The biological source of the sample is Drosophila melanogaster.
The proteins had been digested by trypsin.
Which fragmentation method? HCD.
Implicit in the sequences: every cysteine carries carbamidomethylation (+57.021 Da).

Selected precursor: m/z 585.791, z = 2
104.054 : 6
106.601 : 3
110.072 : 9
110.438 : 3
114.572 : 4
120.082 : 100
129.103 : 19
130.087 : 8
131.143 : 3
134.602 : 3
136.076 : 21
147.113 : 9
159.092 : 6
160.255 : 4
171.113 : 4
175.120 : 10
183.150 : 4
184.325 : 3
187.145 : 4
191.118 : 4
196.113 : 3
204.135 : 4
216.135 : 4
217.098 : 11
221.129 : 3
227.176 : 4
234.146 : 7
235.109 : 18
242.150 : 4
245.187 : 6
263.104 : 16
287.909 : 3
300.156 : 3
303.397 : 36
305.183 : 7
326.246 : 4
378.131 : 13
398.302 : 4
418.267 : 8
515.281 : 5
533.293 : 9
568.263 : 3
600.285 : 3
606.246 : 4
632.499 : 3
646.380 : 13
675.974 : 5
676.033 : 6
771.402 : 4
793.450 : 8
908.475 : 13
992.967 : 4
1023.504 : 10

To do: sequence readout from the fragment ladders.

Precursor m/z 585.791, charge 2+, neutral mass 1169.567 Da.

Starting from water plus a proton (19.018), the y series reads from the C-terminus:
y1 147.113: +128.095 = K
y2 234.146: +87.033 = S
y3 305.183: +71.037 = A
y4 418.267: +113.084 = L/I
y5 533.293: +115.026 = D
y6 646.380: +113.087 = L/I
y7 793.450: +147.070 = F
y8 908.475: +115.025 = D
y9 1023.504: +115.029 = D
From the final y ion to the whole peptide (MH+): 147.07 = F

Starting from a proton (1.007), the b series reads from the N-terminus:
b2 263.104: +262.097 = a gap that may be D + F, or M + M (this step gives no order)
b3 378.131: +115.027 = D

Peptide: FDDFLDLASK | calculated mass: 1169.560 Da. Telling L from I takes more than these masses.

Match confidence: 0.99
Identified fragments: Imm-F at 120.08 | y1-H2O at 129.10 | y1-NH3 at 130.09 | y1 at 147.11 | y2-H2O at 216.14 | y2 at 234.15 | a2 at 235.11 | b2 at 263.10 | int DLA at 300.16 | y3 at 305.18 | b3 at 378.13 | y4 at 418.27 | y5-H2O at 515.28 | y5 at 533.29 | y6 at 646.38 | y7 at 793.45 | y8 at 908.48 | y9 at 1023.50